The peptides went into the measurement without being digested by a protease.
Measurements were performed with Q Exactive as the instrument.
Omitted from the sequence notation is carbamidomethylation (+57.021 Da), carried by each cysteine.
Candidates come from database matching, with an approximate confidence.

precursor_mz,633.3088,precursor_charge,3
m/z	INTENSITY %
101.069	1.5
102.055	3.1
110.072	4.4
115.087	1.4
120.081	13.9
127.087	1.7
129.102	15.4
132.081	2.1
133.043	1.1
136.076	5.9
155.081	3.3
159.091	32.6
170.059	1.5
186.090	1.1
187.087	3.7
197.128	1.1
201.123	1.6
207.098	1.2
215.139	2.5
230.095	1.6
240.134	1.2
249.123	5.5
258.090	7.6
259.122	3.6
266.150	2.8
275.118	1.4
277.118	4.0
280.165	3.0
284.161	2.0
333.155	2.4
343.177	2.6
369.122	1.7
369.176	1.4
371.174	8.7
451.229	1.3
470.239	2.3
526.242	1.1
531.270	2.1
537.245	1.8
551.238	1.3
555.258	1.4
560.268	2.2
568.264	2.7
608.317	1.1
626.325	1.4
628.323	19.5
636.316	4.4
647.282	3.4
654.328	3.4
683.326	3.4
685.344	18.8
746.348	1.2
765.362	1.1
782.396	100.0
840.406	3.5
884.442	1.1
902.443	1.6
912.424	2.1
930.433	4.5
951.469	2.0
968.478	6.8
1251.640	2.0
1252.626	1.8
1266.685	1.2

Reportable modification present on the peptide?
No, nothing to report.

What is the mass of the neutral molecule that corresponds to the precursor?
Applying (m/z − 1.00728) × 3 yields 1896.905 Da.

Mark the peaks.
{"215.139": "y2", "531.270": "y4", "628.323": "y5", "685.344": "y6", "343.177": "y6^2+", "782.396": "y7", "968.478": "y8", "1251.640": "y11", "277.118": "b2", "647.282": "b5", "930.433": "b8", "197.128": "y2-H2O", "765.362": "y7-NH3", "912.424": "b8-H2O", "249.123": "a2", "902.443": "a8", "127.087": "internal PG-CO", "155.081": "internal PG", "230.095": "internal PC-CO", "258.090": "internal PC", "266.150": "internal PSV-H2O", "284.161": "internal PSV", "371.174": "internal PCL", "470.239": "internal PSVW", "555.258": "internal PCLPS", "568.264": "internal PGPCR", "654.328": "internal PCLPSV", "102.055": "Imm-E", "120.081": "Imm-F", "133.043": "Imm-C(cam)", "159.091": "Imm-W"}

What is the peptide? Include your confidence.
1. FEPCLPSVWPGPCRPV: 99%

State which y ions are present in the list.
y2, y4, y5, y6, y7, y8 and y11.

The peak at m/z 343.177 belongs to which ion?
Identity of m/z 343.177: y6^2+ - the last 6 residues (GPCRPV), charge 2+.

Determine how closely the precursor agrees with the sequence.
Error in ppm: +1.6 (calculated m/z 633.3078).